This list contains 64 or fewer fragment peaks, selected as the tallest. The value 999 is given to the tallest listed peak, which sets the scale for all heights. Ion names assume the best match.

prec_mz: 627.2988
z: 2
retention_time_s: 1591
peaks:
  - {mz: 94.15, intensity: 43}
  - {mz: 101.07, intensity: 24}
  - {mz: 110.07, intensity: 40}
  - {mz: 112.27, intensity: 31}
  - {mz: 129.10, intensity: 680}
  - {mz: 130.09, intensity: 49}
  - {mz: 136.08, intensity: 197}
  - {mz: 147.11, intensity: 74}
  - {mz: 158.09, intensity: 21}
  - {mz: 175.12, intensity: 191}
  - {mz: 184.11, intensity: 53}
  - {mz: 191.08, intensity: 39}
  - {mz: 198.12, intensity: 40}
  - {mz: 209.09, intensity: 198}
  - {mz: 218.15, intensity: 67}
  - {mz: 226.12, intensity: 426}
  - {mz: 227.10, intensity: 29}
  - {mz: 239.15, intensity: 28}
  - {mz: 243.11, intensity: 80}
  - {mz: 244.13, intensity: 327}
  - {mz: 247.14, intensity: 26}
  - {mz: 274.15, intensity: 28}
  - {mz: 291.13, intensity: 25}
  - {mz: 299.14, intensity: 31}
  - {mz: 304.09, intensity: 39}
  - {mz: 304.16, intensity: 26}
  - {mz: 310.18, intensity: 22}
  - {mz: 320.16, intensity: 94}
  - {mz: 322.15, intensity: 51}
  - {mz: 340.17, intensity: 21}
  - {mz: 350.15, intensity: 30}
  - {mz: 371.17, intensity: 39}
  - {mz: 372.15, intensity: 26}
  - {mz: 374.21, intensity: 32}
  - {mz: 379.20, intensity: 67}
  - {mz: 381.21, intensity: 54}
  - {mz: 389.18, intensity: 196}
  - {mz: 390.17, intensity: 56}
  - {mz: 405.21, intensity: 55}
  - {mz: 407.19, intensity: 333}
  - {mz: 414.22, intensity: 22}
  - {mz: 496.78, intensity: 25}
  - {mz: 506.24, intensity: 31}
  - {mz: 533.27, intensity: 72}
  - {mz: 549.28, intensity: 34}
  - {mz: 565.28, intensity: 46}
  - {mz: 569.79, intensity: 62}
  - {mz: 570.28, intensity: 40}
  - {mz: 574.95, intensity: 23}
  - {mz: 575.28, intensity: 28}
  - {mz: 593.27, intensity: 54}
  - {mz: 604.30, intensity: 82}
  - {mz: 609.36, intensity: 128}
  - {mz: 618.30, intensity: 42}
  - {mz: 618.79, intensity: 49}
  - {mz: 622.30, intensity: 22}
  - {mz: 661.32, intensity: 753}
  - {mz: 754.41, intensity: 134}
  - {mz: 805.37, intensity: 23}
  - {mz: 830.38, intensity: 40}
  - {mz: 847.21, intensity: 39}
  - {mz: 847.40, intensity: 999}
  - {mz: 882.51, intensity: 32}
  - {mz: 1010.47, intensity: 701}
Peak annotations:
175.12  y1 +R
304.16  y2 +E
405.21  y3 +T
533.27  y4 +Q
604.30  y5 +A
661.32  y6 +G
847.40  y7 +W
1010.47  y8 +Y
569.79  y9^2+ +K
244.13  b2 +DK
407.19  b3 +Y
593.27  b4 +W
158.09  y1-17
830.38  y7-17
226.12  b2-18
227.10  b2-17
389.18  b3-18
390.17  b3-17
379.20  a3
565.28  a4
618.30  prec-18^2+
618.79  prec-17^2+
322.15  int(YW-28)
350.15  int(YW)
101.07  Imm-Q
136.08  Imm-Y
Candidate sequences:
1) DKYWGAQTER (near certain, 99%)
Molecular formula: C55H80N16O18; Precursor mass error: -0.5 ppm; Share of listed intensity explained: 67%; Bonds covered: 9 of 9; Protein: Fumarate hydratase class II (fumC, A0ABY0UHR4); Residues the ladder does not order: none

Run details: Taxon: Maribacter sp. MAR_2009_72. Recorded for this sample: strain: MAR_2009_72 (DSM 29384); material: cells; medium: HaHa_100V with 0.3 g/L casamino acids; treatment: galactose; dose: 2 g/L; time: harvest at OD600 0.25. Protease for the digest: trypsin. These are HCD spectra acquired on Q Exactive HF.